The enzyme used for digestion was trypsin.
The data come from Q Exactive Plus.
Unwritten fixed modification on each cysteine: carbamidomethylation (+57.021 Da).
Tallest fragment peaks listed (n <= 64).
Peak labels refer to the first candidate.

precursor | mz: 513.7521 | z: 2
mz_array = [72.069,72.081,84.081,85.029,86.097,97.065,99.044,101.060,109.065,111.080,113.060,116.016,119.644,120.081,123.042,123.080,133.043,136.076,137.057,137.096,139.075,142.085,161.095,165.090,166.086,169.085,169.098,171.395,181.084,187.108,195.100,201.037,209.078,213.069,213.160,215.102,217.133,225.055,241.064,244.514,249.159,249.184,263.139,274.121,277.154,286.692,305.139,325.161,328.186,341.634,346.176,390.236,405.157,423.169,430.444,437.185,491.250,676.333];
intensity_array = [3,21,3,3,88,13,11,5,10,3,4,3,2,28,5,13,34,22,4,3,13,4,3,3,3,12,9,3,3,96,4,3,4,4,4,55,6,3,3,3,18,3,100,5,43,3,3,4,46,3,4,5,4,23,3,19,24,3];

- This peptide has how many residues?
  It contains 8 residues.

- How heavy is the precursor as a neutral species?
  1025.490 Da, where the mass equals 2 times (m/z − 1.00728).

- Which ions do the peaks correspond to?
  263.139,y2
187.108,a2
86.097,Imm-L/I
215.102,b2
328.186,b3
277.154,int. IY
133.043,Imm-C(cam)
120.081,Imm-F
491.250,b4
423.169,y3
136.076,Imm-Y
72.081,Imm-V
437.185,int. YIC
249.159,int. IY-28
274.121,int. IC
390.236,int. IYI
213.160,int. VI
405.157,y3-18
166.086,y1

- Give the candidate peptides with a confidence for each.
  DVIYICPF
Conf.: 0.98
Lower-ranked matches: none

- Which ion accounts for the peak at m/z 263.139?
  At m/z 263.139 the ion is y2, which denotes the last 2 residues (PF), charge 1+.

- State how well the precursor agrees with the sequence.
  Expected m/z 513.7519; deviation +0.4 ppm.

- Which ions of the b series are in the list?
  b2, b3 and b4.

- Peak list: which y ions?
  y1, y2 and y3.